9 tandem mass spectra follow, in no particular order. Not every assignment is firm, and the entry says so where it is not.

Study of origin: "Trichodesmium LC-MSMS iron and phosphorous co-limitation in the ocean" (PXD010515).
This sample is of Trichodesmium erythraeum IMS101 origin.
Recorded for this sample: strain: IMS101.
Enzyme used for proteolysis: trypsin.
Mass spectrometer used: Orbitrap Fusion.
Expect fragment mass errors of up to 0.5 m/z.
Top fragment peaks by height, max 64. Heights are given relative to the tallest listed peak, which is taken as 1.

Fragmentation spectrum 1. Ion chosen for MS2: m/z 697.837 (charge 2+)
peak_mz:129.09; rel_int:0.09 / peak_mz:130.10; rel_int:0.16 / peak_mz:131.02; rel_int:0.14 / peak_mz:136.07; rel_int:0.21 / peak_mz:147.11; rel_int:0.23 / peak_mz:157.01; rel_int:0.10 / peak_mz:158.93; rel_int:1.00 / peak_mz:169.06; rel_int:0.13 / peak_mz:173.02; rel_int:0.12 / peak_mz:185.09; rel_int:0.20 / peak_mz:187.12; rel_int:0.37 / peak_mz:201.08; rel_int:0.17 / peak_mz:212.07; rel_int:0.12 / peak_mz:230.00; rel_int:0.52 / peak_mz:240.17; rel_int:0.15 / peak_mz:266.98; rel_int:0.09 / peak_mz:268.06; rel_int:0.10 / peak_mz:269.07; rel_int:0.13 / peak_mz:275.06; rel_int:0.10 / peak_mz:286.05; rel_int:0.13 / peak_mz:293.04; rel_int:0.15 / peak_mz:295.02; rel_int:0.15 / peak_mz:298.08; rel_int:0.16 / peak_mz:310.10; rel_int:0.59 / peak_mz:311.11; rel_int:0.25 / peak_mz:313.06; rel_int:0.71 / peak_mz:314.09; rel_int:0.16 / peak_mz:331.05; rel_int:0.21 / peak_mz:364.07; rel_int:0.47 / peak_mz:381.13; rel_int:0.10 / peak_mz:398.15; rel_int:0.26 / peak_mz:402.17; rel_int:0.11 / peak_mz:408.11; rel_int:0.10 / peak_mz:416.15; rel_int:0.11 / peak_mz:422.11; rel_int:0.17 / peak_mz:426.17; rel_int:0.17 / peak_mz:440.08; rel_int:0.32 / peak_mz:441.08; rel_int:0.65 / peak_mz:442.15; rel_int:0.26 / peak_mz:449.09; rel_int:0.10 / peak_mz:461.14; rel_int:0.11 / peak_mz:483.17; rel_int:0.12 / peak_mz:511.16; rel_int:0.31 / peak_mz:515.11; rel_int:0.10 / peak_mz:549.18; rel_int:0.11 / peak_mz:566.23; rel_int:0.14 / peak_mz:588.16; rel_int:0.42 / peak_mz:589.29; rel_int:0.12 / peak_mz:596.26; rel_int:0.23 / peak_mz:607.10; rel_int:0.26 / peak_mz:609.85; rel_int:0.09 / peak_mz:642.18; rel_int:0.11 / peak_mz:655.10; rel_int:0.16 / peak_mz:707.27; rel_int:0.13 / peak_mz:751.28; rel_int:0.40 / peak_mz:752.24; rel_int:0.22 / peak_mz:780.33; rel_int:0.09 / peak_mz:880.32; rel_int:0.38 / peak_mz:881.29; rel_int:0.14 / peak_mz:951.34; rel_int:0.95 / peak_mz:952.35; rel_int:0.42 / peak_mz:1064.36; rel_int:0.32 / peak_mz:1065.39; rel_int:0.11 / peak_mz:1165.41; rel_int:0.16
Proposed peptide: TGATIAEYFMYK [secure, 99%]
Identified fragments: {"y1": 147.11, "y2": 310.10, "y3": 441.08, "y4": 588.16, "y5": 751.28, "y6": 880.32, "y7": 951.34, "y8": 1064.36, "y9": 1165.41, "b2": 158.93, "b3": 230.00, "b4": 331.05, "b6": 515.11, "y1-H2O": 129.09, "y2-NH3": 293.04, "b3-H2O": 212.07, "b4-H2O": 313.06, "b5-H2O": 426.17, "a5": 416.15, "immonium Y": 136.07, "y3 isotope": 442.15, "y4 isotope": 589.29, "y5 isotope": 752.24, "y6 isotope": 881.29, "y7 isotope": 952.35, "y8 isotope": 1065.39}

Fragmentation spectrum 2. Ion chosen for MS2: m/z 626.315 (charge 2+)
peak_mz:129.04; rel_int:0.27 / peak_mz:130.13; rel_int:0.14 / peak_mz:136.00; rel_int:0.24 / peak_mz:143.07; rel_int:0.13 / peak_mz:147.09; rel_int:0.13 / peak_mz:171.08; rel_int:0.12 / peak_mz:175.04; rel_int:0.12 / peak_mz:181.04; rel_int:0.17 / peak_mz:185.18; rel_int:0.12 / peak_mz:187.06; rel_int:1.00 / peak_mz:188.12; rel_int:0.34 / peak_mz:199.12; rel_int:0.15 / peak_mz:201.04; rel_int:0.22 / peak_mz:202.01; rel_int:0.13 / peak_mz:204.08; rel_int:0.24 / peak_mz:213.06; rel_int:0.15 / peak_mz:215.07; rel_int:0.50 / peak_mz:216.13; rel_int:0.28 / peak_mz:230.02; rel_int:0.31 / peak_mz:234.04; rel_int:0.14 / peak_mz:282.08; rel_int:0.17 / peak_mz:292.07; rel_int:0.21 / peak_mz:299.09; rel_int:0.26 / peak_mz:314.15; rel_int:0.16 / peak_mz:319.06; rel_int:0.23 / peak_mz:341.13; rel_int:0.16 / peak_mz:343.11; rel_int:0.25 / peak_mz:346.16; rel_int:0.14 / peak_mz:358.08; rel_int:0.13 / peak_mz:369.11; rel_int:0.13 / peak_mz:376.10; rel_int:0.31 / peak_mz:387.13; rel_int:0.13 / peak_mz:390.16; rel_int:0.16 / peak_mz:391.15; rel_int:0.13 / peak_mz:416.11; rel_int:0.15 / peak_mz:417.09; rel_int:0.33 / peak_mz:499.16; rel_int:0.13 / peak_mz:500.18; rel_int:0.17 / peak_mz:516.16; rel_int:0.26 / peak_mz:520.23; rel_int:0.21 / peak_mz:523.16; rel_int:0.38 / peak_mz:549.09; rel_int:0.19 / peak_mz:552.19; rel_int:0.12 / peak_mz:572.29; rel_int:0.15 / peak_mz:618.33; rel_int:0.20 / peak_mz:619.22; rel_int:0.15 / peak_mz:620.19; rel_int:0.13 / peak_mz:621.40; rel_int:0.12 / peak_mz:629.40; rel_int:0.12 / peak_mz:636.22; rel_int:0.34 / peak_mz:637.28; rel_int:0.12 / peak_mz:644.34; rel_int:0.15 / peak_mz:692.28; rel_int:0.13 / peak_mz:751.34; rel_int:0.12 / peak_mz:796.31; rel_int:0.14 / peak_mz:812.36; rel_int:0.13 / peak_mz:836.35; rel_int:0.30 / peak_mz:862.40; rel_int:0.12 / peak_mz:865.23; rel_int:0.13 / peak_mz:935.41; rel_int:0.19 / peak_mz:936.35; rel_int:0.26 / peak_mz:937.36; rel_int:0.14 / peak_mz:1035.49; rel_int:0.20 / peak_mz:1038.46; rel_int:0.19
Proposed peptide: NDSVTVLFGN[Deamidated]GK [secure, 98%]
Identified fragments: {"y1": 147.09, "y2": 204.08, "y3": 319.06, "y4": 376.10, "y5": 523.16, "y6": 636.22, "y8": 836.35, "y9": 935.41, "b2": 230.02, "b4": 416.11, "y1-H2O": 129.04, "y2-NH3": 187.06, "y4-H2O": 358.08, "b2-NH3": 213.06, "b3-H2O": 299.09, "b5-H2O": 499.16, "b5-NH3": 500.18, "y6 isotope": 637.28}

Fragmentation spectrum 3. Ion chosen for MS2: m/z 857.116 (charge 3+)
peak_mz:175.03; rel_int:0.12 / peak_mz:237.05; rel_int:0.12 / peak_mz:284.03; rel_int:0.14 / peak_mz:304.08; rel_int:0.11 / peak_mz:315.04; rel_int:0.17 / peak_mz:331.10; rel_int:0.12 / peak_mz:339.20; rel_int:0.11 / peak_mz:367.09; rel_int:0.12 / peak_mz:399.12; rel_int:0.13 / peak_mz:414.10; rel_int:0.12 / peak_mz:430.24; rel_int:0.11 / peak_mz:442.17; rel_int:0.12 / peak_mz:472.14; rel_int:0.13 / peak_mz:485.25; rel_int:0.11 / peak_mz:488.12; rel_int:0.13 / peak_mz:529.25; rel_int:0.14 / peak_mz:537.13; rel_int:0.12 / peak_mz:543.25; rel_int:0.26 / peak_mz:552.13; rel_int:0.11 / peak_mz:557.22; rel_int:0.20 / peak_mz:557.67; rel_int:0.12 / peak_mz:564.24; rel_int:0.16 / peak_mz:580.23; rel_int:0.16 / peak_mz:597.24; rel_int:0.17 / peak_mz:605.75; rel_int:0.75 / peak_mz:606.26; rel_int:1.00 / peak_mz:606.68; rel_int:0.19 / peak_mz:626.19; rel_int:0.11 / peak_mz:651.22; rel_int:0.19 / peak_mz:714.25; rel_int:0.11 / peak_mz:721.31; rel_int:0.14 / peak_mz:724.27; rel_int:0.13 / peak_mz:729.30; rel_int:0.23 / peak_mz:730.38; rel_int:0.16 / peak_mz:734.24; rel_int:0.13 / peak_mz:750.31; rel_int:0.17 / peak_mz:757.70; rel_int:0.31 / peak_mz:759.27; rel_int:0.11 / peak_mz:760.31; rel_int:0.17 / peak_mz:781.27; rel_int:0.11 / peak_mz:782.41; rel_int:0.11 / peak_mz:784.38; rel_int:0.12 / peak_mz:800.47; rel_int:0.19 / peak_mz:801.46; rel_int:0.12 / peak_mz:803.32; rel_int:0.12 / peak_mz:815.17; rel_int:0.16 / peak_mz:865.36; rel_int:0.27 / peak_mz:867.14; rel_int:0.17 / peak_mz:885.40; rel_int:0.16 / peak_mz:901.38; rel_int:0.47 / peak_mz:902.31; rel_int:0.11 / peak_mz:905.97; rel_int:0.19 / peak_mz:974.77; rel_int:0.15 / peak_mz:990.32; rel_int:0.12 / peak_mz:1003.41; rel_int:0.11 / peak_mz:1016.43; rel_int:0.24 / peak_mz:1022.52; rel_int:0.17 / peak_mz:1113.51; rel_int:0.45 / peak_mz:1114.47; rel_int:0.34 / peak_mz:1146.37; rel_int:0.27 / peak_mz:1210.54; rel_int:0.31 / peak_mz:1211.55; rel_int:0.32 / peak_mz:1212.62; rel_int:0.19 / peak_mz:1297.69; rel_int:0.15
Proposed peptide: YTSPGFVYSVGISPPDTASVLAAIR via the M+1 peak [secure, 99%]
Identified fragments: {"y1": 175.03, "y4": 430.24, "y5": 543.25, "y7": 729.30, "y8": 800.47, "y9": 901.38, "y10": 1016.43, "y11": 1113.51, "y11++": 557.22, "y12": 1210.54, "y12++": 606.26, "y13": 1297.69, "b5-H2O": 488.12, "a2": 237.05, "a7": 724.27, "y15++ or b7-H2O": 734.24, "y8 isotope": 801.46, "y9 isotope": 902.31, "y11 isotope": 1114.47}

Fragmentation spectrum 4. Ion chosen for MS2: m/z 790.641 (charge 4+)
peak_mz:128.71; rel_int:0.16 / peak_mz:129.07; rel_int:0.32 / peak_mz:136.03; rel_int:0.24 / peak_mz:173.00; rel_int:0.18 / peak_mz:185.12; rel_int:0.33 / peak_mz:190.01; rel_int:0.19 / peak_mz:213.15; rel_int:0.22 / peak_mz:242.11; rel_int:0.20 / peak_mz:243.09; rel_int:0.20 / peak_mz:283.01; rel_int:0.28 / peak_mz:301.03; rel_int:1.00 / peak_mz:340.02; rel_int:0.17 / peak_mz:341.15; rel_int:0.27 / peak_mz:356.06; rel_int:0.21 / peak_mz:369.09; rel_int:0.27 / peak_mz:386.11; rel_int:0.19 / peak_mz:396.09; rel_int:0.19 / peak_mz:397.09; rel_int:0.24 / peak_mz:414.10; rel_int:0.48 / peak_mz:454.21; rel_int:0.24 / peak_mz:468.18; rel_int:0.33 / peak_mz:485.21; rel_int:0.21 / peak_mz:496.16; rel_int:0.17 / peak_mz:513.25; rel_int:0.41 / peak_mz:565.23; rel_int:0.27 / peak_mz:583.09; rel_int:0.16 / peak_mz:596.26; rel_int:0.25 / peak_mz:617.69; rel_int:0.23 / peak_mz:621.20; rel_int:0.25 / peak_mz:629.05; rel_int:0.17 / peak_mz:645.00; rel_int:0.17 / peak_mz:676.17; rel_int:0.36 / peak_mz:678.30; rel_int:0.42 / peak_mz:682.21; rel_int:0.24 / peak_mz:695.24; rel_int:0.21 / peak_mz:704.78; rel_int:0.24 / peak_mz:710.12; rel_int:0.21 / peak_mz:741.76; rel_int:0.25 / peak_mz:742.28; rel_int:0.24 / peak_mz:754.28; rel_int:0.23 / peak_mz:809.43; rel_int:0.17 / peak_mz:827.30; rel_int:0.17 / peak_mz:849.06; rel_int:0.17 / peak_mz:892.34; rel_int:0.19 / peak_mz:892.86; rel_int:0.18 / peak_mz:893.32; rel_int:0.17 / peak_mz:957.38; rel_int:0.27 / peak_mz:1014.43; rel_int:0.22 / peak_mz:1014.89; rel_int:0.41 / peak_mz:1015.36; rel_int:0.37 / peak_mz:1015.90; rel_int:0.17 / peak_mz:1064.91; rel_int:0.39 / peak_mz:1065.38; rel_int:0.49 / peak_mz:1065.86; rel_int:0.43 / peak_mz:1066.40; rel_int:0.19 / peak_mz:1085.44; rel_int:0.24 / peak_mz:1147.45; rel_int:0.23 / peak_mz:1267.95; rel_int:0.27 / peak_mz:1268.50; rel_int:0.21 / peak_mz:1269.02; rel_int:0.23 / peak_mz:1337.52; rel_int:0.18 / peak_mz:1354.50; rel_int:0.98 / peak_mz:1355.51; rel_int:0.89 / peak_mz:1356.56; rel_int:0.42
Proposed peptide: N[Deamidated]GQLVIGANYTDEMGLKPGDEFNIQLGHK [probable, 90%]
Identified fragments: {"y3": 341.15, "y4": 454.21, "y6": 695.24, "y7": 809.43, "y9": 1085.44, "y12": 1354.50, "y15++": 827.30, "y16++": 892.34, "y17++": 957.38, "y18++": 1014.89, "y19++": 1065.38, "y23++": 1267.95, "y28+++": 1015.36, "b2": 173.00, "b3": 301.03, "b4": 414.10, "b5": 513.25, "y1-H2O": 129.07, "y5-NH3": 565.23, "b3-H2O": 283.01, "b4-H2O": 396.09, "b4-NH3": 397.09, "b5-NH3": 496.16, "a4": 386.11, "a5": 485.21, "y6-NH3 or y12++": 678.30, "b8 or b14++": 754.28, "immonium Y": 136.03, "y12 isotope": 1355.51}

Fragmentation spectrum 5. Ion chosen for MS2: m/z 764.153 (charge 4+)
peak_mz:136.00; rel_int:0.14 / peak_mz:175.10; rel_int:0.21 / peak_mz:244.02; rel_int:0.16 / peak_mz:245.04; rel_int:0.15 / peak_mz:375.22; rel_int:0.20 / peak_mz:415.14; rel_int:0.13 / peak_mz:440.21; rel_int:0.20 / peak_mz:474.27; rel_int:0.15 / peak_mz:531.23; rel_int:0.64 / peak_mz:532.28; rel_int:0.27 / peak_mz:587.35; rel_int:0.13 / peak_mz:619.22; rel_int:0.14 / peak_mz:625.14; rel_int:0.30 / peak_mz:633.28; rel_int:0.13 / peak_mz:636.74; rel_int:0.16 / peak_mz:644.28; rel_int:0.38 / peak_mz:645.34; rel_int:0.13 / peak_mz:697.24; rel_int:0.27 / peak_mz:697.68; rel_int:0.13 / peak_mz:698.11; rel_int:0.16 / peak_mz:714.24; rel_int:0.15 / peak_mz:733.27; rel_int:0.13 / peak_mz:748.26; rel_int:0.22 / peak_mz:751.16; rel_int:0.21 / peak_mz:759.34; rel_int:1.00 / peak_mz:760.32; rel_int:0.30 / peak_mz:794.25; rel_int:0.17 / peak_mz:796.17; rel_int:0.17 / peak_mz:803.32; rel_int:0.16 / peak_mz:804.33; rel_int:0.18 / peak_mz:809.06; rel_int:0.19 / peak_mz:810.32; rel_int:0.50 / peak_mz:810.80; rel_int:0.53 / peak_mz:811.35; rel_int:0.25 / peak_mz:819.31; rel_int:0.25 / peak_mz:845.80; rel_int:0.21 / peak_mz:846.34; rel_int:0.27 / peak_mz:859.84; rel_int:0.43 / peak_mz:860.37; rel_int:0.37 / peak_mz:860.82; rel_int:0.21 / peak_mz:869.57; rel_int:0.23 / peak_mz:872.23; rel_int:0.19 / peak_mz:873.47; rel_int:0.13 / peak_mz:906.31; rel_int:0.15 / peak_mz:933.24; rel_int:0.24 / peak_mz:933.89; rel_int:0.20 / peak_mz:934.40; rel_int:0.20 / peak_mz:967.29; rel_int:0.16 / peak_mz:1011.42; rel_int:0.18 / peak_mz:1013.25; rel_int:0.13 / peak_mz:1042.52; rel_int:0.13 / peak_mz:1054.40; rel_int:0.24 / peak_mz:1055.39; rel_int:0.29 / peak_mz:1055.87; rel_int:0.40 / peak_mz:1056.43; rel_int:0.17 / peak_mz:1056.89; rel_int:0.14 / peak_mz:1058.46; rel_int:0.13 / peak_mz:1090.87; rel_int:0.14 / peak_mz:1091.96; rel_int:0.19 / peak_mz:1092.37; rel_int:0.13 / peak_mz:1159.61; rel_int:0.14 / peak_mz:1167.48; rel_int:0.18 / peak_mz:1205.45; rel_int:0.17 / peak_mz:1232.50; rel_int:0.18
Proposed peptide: KGVGIIEDN[Deamidated]DRPVPEVFEDAIDLGVLSR [favoured, 65%]; KGVGIIEDNDRPVPEVFEDAIDLGVLSR via the M+1 peak [outside chance, 20%]
A deamidated peptide is hard to tell from a heavier isotope of the unmodified one.
Identified fragments for the first candidate: {"y1": 175.10, "y3": 375.22, "y4": 474.27, "y5": 531.23, "y6": 644.28, "y7": 759.34, "y10": 1058.46, "y20+++": 748.26, "b10": 1042.52, "b15++": 810.80, "b16++": 860.37, "b17++": 933.89, "b19++": 1055.87, "b20++": 1091.96, "b22++": 1205.45, "b22+++": 804.33, "y2-H2O": 244.02, "y5 isotope": 532.28, "y6 isotope": 645.34, "y7 isotope": 760.32}

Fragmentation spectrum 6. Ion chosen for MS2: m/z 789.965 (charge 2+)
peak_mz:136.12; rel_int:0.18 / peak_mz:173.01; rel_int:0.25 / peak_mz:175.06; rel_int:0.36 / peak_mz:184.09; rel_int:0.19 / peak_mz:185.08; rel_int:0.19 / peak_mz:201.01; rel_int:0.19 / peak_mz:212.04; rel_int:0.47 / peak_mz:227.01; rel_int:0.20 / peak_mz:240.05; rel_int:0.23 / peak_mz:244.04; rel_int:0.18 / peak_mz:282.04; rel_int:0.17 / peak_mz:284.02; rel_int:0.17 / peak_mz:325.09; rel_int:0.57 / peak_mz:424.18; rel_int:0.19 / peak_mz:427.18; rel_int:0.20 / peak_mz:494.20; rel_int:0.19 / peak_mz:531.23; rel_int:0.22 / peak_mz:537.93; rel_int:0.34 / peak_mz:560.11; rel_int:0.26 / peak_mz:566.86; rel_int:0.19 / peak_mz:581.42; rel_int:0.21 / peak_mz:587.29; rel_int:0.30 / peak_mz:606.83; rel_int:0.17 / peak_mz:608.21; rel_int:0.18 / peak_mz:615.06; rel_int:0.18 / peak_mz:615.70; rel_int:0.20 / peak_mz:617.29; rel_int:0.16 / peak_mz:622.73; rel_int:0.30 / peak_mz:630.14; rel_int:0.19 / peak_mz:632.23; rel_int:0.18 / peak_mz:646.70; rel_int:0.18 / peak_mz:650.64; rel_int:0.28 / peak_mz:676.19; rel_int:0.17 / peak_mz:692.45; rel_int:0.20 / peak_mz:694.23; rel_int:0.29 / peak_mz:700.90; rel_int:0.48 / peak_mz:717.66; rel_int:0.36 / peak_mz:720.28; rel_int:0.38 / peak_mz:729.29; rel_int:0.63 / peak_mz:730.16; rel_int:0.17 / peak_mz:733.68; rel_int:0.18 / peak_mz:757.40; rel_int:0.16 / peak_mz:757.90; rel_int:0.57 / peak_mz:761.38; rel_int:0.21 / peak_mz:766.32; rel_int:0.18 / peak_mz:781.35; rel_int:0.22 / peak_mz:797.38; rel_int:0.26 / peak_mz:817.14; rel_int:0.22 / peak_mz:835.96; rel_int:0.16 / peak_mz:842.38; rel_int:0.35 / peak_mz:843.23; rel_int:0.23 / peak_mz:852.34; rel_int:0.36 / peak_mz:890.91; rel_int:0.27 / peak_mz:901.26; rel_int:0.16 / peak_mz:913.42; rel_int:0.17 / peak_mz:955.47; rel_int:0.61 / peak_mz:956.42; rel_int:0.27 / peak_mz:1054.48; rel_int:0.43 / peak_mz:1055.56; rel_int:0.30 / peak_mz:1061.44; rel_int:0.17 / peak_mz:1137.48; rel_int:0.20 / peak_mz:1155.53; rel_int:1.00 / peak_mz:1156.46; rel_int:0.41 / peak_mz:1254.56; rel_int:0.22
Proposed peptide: PNLVTVILPQSLER [secure, 99%]
Identified fragments: {"y1": 175.06, "y5": 632.23, "y6": 729.29, "y7": 842.38, "y8": 955.47, "y9": 1054.48, "y10": 1155.53, "y11": 1254.56, "b2": 212.04, "b3": 325.09, "b4": 424.18, "a2": 184.09, "y6 isotope": 730.16, "y7 isotope": 843.23, "y8 isotope": 956.42, "y9 isotope": 1055.56, "y10 isotope": 1156.46}

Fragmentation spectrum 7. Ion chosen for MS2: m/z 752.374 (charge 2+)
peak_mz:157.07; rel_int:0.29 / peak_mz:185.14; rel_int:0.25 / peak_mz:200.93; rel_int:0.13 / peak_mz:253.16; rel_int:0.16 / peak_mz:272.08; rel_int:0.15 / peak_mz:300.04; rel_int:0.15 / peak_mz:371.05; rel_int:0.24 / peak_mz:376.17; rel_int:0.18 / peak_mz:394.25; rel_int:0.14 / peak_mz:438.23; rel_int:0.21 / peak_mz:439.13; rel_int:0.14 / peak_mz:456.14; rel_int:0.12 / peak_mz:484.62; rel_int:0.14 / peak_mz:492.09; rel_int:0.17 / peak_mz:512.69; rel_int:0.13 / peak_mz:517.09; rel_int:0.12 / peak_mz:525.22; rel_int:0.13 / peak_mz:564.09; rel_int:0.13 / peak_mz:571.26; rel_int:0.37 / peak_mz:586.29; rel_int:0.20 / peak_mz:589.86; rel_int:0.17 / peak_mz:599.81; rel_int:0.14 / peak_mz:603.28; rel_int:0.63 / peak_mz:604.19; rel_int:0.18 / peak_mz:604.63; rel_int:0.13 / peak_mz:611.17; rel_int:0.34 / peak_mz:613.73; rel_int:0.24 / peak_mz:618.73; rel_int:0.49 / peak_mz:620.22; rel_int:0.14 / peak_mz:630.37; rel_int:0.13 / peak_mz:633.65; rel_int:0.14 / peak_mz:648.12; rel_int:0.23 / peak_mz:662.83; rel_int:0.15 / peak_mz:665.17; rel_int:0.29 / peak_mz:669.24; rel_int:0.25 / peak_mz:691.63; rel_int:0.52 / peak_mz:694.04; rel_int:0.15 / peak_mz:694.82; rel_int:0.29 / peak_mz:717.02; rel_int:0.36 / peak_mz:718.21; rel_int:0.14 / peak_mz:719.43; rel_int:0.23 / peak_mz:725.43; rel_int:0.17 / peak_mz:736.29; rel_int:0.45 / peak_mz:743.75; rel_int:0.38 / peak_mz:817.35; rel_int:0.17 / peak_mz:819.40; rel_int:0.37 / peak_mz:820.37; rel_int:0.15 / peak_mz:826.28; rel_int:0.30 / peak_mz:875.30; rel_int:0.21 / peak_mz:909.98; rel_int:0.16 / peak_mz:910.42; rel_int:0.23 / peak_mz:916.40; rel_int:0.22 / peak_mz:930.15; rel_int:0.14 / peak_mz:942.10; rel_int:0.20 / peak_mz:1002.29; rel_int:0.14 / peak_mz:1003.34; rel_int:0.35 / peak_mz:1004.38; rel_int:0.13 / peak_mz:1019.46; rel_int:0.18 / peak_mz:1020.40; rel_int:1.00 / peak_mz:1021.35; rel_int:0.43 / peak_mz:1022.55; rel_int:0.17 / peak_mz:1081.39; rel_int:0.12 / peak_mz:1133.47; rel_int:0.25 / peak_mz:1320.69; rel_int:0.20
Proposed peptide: ALGEISNTN[Deamidated]NINSR [probable, 95%]
Identified fragments: {"y3": 376.17, "y5": 603.28, "y7": 819.40, "y9": 1020.40, "y10": 1133.47, "y13++": 717.02, "b2": 185.14, "b4": 371.05, "b6": 571.26, "y5-NH3": 586.29, "y8-NH3": 916.40, "a2 or y1-H2O": 157.07, "precursor-H2O++": 743.75, "y5 isotope": 604.19, "y7 isotope": 820.37, "y9 isotope": 1021.35}

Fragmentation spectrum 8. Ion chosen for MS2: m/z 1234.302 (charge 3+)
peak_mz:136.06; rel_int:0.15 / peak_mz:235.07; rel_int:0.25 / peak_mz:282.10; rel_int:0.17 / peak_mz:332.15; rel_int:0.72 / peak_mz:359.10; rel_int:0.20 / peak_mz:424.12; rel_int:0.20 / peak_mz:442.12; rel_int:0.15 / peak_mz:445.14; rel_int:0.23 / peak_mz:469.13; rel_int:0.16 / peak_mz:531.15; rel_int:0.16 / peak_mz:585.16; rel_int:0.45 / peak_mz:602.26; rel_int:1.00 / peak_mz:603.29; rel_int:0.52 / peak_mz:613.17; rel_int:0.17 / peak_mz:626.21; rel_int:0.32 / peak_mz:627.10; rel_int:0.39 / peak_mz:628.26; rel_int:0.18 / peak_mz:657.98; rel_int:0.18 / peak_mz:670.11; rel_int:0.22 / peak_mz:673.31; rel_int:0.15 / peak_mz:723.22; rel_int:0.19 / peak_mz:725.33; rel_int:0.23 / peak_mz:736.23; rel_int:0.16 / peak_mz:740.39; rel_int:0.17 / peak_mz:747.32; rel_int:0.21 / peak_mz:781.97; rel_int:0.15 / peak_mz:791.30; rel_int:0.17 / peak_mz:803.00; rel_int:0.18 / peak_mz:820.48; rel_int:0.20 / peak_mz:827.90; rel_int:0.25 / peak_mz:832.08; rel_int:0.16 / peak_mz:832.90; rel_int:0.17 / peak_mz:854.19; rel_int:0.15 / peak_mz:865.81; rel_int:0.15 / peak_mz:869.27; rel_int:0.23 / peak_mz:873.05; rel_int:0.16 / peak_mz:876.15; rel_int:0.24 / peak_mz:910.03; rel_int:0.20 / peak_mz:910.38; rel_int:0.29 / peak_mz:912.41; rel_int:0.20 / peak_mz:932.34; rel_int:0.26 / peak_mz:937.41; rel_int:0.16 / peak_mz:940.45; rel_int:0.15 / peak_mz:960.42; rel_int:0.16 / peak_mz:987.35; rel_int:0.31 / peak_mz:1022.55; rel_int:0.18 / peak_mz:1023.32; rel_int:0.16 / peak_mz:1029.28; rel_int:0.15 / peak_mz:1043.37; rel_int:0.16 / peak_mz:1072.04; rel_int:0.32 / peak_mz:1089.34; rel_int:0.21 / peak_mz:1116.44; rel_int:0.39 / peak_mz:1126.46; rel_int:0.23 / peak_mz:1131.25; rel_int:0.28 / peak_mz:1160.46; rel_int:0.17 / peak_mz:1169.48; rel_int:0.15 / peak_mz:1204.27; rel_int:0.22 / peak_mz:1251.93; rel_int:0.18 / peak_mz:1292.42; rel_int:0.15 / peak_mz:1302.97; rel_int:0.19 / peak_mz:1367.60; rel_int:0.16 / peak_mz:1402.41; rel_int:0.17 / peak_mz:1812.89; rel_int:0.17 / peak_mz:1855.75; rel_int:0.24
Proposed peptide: FIALPQSQGQVESVYVVPTGQGADIEGAVSAPFNPK [probable, 90%]
Identified fragments: {"y5": 602.26, "y6": 673.31, "y10": 987.35, "y11": 1116.44, "y19": 1855.75, "b3": 332.15, "b4": 445.14, "b6": 670.11, "b11": 1169.48, "b19++": 1022.55, "y9-H2O": 912.41, "b7-NH3": 740.39, "b13-H2O": 1367.60, "y5-NH3 or b11++": 585.16, "immonium Y": 136.06, "y5 isotope": 603.29}

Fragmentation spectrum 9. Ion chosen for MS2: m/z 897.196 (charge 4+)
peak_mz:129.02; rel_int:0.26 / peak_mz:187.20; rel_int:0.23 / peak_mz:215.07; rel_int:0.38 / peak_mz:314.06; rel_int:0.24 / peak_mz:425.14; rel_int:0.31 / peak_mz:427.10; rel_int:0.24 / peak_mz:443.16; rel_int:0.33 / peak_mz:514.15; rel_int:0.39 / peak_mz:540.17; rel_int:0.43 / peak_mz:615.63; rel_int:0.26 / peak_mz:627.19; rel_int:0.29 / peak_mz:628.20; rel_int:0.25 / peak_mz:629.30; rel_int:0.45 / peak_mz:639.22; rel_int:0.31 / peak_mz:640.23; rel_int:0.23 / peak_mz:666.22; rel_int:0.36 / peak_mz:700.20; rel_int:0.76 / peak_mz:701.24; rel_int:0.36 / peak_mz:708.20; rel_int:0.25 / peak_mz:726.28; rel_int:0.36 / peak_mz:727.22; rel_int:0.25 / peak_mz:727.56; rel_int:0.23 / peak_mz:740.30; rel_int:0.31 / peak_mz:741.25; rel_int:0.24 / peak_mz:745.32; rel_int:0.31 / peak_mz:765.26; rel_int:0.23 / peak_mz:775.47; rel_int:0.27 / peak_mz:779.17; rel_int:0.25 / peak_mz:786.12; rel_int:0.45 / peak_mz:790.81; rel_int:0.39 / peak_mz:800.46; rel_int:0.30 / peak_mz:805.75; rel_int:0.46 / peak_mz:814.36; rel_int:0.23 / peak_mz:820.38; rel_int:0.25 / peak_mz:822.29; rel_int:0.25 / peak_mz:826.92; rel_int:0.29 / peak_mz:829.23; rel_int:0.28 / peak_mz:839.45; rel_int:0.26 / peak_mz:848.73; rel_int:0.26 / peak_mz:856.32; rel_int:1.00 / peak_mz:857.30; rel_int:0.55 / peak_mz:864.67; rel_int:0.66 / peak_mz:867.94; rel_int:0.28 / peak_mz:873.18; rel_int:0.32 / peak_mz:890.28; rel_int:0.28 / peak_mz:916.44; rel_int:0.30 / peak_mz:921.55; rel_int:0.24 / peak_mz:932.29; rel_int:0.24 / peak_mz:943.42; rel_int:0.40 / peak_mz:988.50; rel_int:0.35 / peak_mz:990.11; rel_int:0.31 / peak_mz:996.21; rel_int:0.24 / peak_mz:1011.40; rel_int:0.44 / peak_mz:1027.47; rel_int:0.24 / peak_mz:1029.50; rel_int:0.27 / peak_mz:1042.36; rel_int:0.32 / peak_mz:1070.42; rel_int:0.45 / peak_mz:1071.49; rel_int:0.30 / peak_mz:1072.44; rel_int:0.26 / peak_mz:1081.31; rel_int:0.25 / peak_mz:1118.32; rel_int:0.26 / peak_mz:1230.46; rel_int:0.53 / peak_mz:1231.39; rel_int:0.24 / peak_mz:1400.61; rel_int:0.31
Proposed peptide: ISPEEAIVFEDSPSGIQSAVGAGIC[Carbamidomethyl]TIGVASTHER via the M+1 peak [probable, 90%]
Identified fragments: {"y5": 629.30, "y6": 700.20, "y8": 856.32, "y10": 1070.42, "y13": 1400.61, "y15++": 765.26, "y16++": 814.36, "y21++": 1042.36, "b4": 427.10, "b6": 627.19, "b6++": 314.06, "b7": 740.30, "b8": 839.45, "b20++": 1029.50, "y11++ or b11++": 615.63, "y11 or b11": 1230.46, "y6 isotope": 701.24, "y8 isotope": 857.30, "y10 isotope": 1071.49}